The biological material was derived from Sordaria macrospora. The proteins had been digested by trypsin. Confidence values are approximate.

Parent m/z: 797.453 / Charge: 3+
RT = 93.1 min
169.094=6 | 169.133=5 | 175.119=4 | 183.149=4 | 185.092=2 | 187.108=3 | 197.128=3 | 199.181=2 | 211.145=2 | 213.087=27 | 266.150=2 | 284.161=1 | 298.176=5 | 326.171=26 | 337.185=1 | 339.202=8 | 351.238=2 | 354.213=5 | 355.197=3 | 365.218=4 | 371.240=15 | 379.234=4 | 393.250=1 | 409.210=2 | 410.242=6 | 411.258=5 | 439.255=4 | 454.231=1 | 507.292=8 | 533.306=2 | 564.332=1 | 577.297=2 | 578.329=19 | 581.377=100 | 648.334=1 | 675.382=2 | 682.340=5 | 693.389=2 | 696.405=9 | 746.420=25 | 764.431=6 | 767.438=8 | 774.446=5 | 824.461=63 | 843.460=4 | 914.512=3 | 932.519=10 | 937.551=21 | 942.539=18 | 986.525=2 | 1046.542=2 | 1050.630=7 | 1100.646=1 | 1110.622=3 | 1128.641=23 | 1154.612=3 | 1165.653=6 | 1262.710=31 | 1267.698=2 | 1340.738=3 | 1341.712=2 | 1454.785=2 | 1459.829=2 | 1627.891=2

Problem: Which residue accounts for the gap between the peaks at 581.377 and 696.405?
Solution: Measured gap 115.028 versus residue mass 115.027: a match to aspartate (D).

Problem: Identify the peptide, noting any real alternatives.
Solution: SVPAPIQAPAPVPDLIGADPIPVR - high

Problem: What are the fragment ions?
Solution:
169.133,internal-VP-CO
175.119,y1+
183.149,internal-PI-CO
185.092,internal-PD-CO
187.108,b2+
197.128,internal-VP
211.145,internal-PI
213.087,internal-PD
266.150,b3-H2O+
284.161,b3+
326.171,internal-PDL
337.185,b4-H2O+
339.202,internal-PIQ
354.213,y3-NH3+
355.197,b4+
365.218,internal-VPAP
371.240,y3+
379.234,internal-PAPI
409.210,internal-PVPD
410.242,internal-APIQ
439.255,internal-PDLI
507.292,internal-PAPIQ
577.297,internal-PAPVPD
578.329,internal-PAPIQA
581.377,y5+
675.382,b7-H2O+
693.389,b7+
696.405,y6+
746.420,b8-H2O+
764.431,b8+
767.438,y7+
824.461,y8+
914.512,b10-H2O+
932.519,b10+
937.551,y9+
1050.630,y10+
1100.646,a12+
1110.622,b12-H2O+
1128.641,b12+
1165.653,y11+
1262.710,y12+

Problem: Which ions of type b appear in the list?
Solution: b2, b3, b4, b7, b8, b10 and b12.